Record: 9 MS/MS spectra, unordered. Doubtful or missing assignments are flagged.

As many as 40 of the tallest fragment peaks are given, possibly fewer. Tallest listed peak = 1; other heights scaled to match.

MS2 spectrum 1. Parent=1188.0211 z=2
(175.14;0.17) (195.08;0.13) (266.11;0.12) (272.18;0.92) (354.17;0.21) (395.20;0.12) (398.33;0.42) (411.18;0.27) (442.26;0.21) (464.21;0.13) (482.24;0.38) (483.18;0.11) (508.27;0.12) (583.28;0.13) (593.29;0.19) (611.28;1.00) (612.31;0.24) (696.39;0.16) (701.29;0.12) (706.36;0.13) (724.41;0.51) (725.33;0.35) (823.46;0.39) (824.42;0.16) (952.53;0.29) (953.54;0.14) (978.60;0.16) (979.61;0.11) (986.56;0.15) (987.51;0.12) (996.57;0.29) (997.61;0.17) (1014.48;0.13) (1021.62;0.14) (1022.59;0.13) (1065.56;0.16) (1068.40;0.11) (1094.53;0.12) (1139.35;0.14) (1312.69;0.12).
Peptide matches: no peptide assigned

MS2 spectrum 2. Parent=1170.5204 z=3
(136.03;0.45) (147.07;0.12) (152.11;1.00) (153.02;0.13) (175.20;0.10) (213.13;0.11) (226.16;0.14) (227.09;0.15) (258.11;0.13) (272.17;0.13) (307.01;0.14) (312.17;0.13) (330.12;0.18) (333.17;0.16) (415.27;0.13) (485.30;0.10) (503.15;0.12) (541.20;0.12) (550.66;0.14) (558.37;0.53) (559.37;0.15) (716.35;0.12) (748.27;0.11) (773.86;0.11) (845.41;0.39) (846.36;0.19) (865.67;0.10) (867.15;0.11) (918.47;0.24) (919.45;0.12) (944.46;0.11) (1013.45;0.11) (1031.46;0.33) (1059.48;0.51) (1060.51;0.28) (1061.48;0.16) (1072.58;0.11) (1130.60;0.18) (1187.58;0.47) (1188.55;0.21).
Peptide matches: none found

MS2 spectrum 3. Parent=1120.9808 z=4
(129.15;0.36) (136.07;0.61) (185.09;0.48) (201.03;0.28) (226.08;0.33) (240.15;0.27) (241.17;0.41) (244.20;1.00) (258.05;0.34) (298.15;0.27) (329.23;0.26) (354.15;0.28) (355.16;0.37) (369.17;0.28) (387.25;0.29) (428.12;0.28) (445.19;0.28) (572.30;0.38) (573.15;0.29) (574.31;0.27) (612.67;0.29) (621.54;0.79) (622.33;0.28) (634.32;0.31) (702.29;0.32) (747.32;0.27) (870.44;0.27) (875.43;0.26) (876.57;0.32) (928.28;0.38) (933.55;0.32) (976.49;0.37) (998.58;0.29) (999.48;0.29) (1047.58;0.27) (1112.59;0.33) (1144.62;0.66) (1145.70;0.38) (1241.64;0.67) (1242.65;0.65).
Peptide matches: unassigned

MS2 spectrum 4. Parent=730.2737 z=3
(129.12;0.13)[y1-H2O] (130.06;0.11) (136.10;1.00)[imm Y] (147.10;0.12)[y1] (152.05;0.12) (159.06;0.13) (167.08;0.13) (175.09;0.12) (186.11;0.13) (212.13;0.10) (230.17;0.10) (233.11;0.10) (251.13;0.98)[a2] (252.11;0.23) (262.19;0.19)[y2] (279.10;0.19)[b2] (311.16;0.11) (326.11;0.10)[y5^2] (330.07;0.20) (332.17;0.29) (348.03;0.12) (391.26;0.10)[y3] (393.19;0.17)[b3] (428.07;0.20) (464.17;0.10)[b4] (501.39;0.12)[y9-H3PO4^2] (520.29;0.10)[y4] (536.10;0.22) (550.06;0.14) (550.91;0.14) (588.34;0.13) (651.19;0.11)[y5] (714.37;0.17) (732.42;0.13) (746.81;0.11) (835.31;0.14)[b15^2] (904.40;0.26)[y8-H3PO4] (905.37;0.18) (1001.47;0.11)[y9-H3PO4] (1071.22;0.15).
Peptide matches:
1. DYNASASTIS(ph)PPS(ph)SMEEDK | speculative, 35%
2. DYNASASTIS(ph)PPSS(ph)MEEDK | speculative, 20%
3. DYNASAS(ph)TISPPS(ph)SMEEDK | speculative, 10%
4. DYNASAST(ph)ISPPS(ph)SMEEDK | speculative, 10%
5. another sequence or form | speculative, 25%

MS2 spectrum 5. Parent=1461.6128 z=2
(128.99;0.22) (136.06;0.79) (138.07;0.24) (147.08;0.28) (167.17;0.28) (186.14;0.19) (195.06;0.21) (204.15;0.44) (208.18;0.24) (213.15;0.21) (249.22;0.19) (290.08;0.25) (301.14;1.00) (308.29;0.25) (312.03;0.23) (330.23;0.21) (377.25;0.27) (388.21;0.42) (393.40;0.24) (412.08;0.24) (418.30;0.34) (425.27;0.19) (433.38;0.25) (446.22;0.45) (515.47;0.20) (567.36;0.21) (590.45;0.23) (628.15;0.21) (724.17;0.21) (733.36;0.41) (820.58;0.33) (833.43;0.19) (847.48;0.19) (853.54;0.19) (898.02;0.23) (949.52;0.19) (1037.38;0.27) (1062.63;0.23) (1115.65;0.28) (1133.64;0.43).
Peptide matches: no peptide assigned

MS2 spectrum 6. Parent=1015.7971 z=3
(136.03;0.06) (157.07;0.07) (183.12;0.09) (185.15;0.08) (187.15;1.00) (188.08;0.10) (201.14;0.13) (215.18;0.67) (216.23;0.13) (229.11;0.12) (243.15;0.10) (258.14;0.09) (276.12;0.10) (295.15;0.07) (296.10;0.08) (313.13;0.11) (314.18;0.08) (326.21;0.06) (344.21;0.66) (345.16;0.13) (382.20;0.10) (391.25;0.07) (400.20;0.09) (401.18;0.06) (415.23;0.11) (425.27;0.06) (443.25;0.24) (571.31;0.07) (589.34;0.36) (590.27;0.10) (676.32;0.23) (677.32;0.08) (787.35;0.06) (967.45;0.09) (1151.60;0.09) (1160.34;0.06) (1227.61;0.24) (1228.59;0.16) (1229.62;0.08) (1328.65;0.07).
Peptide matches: no reliable match

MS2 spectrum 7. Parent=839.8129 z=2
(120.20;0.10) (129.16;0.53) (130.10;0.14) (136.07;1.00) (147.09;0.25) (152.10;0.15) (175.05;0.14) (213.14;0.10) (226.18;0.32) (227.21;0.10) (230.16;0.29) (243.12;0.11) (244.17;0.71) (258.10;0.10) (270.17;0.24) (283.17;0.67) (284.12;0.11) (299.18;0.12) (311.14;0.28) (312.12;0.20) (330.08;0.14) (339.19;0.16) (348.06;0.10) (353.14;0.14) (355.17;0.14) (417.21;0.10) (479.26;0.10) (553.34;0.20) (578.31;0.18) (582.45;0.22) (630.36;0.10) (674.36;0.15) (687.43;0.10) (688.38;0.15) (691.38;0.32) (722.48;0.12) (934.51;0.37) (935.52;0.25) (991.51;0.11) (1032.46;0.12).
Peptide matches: unknown

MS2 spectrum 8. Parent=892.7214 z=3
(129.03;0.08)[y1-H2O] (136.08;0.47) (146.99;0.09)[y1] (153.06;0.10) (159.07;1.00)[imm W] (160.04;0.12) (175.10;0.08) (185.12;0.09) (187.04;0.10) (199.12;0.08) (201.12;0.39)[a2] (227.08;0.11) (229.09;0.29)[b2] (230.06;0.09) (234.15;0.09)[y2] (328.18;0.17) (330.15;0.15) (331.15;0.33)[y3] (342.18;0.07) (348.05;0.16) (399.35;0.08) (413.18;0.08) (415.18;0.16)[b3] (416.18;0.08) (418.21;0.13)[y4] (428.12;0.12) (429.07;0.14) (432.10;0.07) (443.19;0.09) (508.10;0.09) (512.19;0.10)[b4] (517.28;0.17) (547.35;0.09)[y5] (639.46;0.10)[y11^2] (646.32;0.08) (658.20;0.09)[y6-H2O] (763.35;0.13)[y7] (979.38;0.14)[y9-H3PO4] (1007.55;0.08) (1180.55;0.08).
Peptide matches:
1. DLWPMVSPEDTQSLS(ph)FSEESPSK | tentative, 60%
2. DLWPMVS(ph)PEDTQSLSFSEESPSK | speculative, 20%
3. DLWPMVSPEDTQS(ph)LSFSEESPSK | speculative, 10%

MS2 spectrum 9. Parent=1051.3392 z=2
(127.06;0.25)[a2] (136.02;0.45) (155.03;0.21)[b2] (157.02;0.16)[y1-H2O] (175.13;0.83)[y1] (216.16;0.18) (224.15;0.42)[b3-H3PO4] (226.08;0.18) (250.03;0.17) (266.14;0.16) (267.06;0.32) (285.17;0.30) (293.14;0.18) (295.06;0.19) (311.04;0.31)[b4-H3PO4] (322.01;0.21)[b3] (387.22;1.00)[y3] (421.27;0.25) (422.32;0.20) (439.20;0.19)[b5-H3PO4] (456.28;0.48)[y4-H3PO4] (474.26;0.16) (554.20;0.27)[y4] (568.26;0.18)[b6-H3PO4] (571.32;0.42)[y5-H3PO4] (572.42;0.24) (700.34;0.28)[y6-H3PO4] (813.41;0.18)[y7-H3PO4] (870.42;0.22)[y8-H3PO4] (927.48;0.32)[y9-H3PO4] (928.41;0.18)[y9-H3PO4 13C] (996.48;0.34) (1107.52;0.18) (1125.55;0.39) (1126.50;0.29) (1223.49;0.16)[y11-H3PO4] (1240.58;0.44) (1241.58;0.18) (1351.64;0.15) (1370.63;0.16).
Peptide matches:
1. GPS(ph)SQEDES(ph)GGLEDS(ph)PDR | tentative, 60%
2. GPSS(ph)QEDES(ph)GGLEDS(ph)PDR | speculative, 35%

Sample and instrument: The sample analysed here came from Mus musculus. Recorded on Orbitrap Fusion Lumos. Fragments were measured at unit resolution, so match them within 0.5 m/z.